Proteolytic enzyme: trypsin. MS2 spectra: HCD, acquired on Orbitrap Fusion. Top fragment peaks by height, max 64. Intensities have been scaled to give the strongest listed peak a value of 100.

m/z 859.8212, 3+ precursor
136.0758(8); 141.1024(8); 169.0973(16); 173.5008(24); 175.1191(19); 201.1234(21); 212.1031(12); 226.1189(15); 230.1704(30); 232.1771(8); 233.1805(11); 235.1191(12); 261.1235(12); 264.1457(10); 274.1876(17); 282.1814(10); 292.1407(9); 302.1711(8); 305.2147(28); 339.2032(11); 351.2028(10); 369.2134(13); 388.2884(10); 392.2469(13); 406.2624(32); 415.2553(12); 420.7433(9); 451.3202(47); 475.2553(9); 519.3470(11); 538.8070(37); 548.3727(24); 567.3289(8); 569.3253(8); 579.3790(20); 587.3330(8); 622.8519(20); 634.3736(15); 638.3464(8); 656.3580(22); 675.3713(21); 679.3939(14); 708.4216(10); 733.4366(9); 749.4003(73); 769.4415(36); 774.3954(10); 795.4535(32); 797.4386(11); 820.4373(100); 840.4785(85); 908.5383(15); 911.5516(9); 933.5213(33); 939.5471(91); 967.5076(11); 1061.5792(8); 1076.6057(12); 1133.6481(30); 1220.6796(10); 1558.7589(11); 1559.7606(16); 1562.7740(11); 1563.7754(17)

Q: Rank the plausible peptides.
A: [+304.2071]-TYSLAVHPALSPQLSEQK[+304.2071] [0.99]

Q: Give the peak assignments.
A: 451.32 y1; 579.38 y2; 708.42 y3; 795.45 y4; 908.54 y5; 1133.65 y7; 567.33 y7 2+; 1220.68 y8; 406.26 b1; 569.33 b2; 656.36 b3; 769.44 b4; 840.48 b5; 939.55 b6; 1076.61 b7; 538.81 b7 2+; 587.33 b8 2+; 622.85 b9 2+; 679.39 b10 2+; 638.35 b3-H2O; 911.55 a6; 141.10 int PA-CO; 169.10 int PA; 201.12 int SL; 226.12 int PQ; 235.12 int HP; 282.18 int PAL; 339.20 int PQL; 369.21 int PALS; 136.08 immonium Y; 305.21 tag ion

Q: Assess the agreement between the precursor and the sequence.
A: The calculated m/z equals 859.8226; accordingly, the error equals -1.6 ppm.